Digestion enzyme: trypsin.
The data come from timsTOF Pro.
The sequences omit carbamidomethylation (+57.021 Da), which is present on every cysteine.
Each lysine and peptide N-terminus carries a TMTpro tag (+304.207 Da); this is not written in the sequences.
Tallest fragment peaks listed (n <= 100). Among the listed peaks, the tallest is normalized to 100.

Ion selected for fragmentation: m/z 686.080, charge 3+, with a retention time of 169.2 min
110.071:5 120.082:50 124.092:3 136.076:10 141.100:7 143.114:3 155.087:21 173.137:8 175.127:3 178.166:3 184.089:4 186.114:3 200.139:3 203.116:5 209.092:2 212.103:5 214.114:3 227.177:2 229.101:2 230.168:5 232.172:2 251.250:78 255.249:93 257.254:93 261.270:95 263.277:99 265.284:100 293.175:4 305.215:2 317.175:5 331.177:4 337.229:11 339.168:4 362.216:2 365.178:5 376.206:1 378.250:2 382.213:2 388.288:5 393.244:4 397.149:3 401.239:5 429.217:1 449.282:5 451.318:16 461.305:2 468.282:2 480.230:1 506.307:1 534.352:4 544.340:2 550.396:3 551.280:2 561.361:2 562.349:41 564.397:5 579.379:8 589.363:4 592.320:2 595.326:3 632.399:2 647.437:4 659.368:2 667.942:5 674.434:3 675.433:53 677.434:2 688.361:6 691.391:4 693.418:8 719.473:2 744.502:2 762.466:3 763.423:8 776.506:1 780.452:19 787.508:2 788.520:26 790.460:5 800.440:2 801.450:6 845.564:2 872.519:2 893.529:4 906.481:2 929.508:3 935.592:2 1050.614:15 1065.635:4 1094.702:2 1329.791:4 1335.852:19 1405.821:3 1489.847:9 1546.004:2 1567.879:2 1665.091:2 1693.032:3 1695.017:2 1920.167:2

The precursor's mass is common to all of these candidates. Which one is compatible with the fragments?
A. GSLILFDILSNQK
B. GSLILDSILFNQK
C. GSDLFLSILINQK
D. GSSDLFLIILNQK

A, sequence GSLILFDILSNQK. Ion types: b and y; matched: 12 for A, 8 for B, 4 for C and 4 for D.

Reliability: 0.99
Fragment ions:
675.433,b4
120.082,immonium F
562.349,b3
788.520,b5
780.452,y4
451.318,y1
1050.614,b7
763.423,y4-NH3
693.418,y3
579.379,y2
691.391,y9^2
534.352,a3
647.437,a4
893.529,y5
544.340,b3-H2O
1695.017,y12
305.215,intact tag
935.592,b6
382.213,y4-NH3^2